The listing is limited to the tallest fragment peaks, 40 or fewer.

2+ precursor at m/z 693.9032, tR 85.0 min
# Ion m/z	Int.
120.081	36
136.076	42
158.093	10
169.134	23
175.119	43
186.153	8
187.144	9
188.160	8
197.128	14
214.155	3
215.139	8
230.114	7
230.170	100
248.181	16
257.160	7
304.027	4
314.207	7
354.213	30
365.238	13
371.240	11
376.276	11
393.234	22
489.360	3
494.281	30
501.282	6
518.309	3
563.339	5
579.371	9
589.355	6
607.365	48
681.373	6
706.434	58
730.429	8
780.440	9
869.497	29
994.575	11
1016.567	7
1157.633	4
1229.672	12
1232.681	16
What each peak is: y1+ at 175.119 | y3+ at 371.240 | y4+ at 518.309 | y5+ at 681.373 | y6+ at 780.440 | y8+ at 994.575 | b1+ at 393.234 | b2+ at 494.281 | b3+ at 607.365 | b4+ at 706.434 | b5+ at 869.497 | b6+ at 1016.567 | y1-NH3+ at 158.093 | y2-NH3+ at 257.160 | y3-NH3+ at 354.213 | y4-NH3+ at 501.282 | b3-H2O+ at 589.355 | a1+ at 365.238 | a3+ at 579.371 | internal PV-CO at 169.134 | internal TI-CO at 187.144 | internal PV at 197.128 | internal TI at 215.139 | internal TIV at 314.207 | immonium F at 120.081 | immonium Y at 136.076 | tag ion at 230.170
Peptide call: [TMT6plex]-YTIVYFPVR
Certainty: firm, 99%
PTMs: a TMT 6/10/11-plex tag on the N-terminus; Monoisotopic mass: 1385.7910 Da; Precursor error: +0.6 ppm; Share of listed intensity explained: 85%; Cleavages seen: 7 of 8; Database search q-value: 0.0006; Protein match: Glutathione S-transferase P 1 (Gstp1, P19157); Protein positions: 4-12; Peptide ends: one end was not made by the enzyme

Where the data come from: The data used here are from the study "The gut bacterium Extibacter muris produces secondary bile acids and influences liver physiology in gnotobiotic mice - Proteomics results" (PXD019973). Taxonomy: Mus musculus. The protease used was trypsin. Data acquired on Q Exactive HF.